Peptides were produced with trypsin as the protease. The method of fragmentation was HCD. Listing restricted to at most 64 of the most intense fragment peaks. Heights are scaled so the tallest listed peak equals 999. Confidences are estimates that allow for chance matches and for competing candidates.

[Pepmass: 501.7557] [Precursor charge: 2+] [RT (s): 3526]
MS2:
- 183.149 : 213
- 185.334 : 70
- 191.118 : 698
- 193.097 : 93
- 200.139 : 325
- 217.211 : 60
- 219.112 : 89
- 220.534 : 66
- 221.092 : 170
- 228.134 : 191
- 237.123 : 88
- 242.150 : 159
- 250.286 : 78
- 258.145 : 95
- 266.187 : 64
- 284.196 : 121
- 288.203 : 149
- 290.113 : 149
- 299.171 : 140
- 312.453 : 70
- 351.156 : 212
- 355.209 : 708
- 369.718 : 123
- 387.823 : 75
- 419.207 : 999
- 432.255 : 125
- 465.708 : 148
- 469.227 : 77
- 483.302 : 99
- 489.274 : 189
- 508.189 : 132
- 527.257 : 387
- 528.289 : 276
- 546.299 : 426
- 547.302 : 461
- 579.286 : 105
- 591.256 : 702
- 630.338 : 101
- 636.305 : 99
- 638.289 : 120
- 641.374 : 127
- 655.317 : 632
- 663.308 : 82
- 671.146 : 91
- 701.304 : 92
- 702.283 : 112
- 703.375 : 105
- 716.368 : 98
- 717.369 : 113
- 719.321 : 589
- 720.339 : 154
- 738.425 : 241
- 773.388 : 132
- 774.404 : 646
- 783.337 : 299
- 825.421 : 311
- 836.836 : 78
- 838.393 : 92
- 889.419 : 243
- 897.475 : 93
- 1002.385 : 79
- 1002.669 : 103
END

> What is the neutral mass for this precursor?
1001.497 Da, the result of (m/z minus 1.00728) times 2.

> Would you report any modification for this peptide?
Yes, it carries oxidation on M8.

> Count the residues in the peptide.
The peptide has 9 residues.

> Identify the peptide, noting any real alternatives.
1. LGIQGDPM(ox)R (confident, 99%)

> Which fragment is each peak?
[(266.19, "b3-H2O"), (284.20, "b3"), (299.17, "internal GIQ"), (351.16, "y6-H2O^2+"), (355.21, "y3-CH4SO"), (419.21, "y3"), (527.26, "y5-CH4SO"), (591.26, "y5"), (655.32, "y6-CH4SO"), (701.30, "y6-H2O"), (702.28, "y6-NH3"), (719.32, "y6"), (825.42, "y8-CH4SO"), (889.42, "y8")]

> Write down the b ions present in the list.
b3.

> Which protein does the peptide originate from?
magnesium chelatase (CT1955, H2VFJ5), residues 561 to 569.

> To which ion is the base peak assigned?
The ion y3 gives the peak at m/z 419.207; it corresponds to the last 3 residues (PMR), charge 1+.